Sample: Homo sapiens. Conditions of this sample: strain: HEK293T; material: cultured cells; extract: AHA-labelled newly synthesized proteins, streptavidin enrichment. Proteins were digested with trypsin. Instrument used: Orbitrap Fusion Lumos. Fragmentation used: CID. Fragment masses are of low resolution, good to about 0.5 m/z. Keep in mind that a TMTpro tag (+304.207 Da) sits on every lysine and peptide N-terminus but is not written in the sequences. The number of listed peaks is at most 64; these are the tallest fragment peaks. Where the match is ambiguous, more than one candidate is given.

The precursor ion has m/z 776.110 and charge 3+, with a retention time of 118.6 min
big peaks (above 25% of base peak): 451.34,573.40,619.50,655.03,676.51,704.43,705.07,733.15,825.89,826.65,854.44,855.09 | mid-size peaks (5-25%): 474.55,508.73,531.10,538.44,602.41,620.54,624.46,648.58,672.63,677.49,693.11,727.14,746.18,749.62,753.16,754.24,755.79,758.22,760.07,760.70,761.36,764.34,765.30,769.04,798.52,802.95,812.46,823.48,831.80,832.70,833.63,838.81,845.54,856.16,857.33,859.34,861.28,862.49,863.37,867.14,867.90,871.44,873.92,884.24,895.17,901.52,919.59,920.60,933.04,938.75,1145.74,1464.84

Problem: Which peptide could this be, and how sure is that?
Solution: SPLPVAFEYVGWGPAK
Certainty: 0.99
Alternative assignments: none

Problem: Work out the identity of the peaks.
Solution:
b11++ 733.15
y3 619.50
y4 676.51
b10++ 704.43
b13++ 854.44
b9++ 655.03
b12++ 825.89
y1 451.34
b8++ 573.40
y6 919.59
y5 862.49
y4 M+1 677.49
b15++ 938.75
y3 M+1 620.54
b5 798.52
b3 602.41
y6 M+1 920.60
y5-NH3 or b13-H2O++ 845.54
b11 1464.84
b8 1145.74

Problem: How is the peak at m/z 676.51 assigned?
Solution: Assignment for m/z 676.51: y4, i.e. the last 4 residues (GPAK), charge 1+.

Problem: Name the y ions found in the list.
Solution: y1, y3, y4, y5 and y6.

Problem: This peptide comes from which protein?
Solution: Cationic amino acid transporter 2 (SLC7A2, P52569), residues 323 to 338.

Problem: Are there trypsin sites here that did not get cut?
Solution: Missed sites: 0.